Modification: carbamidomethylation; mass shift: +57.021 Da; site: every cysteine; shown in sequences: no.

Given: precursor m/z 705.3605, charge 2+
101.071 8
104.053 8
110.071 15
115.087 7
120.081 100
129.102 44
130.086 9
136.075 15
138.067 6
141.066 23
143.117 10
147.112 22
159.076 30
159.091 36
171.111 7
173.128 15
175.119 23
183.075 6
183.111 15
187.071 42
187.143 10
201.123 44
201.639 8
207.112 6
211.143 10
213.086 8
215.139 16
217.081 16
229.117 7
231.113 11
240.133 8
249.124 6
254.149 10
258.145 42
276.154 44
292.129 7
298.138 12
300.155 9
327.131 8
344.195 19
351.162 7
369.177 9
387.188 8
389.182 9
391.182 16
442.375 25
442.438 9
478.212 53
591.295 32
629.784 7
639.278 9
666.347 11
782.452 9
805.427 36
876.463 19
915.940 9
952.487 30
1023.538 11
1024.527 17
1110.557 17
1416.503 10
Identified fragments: 147.112 [y1 +K] | 276.154 [y2 +E] | 391.182 [y3 +D] | 478.212 [y4 +S] | 591.295 [y5 +L] | 805.427 [y7 +TL] | 952.487 [y8 +F] | 1023.538 [y9 +A] | 1110.557 [y10 +S] | 187.071 [b2 +AD] | 300.155 [b3 +L] | 387.188 [b4 +S] | 129.102 [y1-H2O] | 130.086 [y1-NH3] | 258.145 [y2-H2O] | 369.177 [b4-H2O] | 159.076 [a2] | 173.128 [int(LS-CO)] | 183.111 [int(LS-H2O)] | 187.143 [int(TL-CO)] | 201.123 [int(LS)] | 215.139 [int(TL)] | 229.117 [int(DL)] | 231.113 [int(FT-H2O)] | 249.124 [int(FT)] | 120.081 [F immonium]
First choice: ADLSAFTLLSDEK
Chance of being right: 99%
Chemical formula: C62H100N14O23; Calculated mass: 1408.7086 Da; Intensity explained: 62%; Source protein: Tetratricopeptide repeat protein (HMPREF9195_01500, A0AA87TEJ0); Position in protein: 198-210

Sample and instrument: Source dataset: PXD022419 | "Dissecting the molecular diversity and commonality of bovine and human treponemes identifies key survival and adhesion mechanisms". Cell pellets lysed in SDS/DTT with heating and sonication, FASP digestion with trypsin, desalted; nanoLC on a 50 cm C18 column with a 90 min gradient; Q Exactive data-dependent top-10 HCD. Sample details: material: cell pellet. The proteins were cleaved with trypsin. Run on Q Exactive.